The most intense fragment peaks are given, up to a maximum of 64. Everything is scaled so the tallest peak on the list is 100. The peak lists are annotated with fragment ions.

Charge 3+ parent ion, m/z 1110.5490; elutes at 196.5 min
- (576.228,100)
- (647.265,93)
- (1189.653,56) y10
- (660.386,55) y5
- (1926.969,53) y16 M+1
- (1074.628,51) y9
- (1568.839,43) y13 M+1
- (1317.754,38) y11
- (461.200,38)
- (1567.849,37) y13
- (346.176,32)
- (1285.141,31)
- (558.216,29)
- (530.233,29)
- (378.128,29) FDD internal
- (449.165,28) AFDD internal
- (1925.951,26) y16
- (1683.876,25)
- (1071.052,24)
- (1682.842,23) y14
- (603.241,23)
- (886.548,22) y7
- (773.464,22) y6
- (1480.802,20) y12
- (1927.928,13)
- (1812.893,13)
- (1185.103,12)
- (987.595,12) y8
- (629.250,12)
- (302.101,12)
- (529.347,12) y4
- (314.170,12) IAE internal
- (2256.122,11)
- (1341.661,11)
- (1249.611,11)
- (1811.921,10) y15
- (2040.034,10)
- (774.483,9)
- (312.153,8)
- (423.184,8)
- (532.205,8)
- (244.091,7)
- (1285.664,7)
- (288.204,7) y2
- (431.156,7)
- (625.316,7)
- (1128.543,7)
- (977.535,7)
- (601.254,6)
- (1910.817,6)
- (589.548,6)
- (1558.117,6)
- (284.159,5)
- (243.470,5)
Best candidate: QAFDDAIAELDTLNEDSYKDSTLIMQLLR isolated at M+1
Probability correct: 50%
Other possibilities: TAFDEAIAELDTLNEESYKDSTLIMQLLR [35%]
More than one sequence is compatible with the scan.

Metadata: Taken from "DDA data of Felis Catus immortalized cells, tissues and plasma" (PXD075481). The specimen is from Felis catus. Peptides were produced with trypsin as the protease. Precursors were fragmented using HCD; instrument: Q Exactive HF.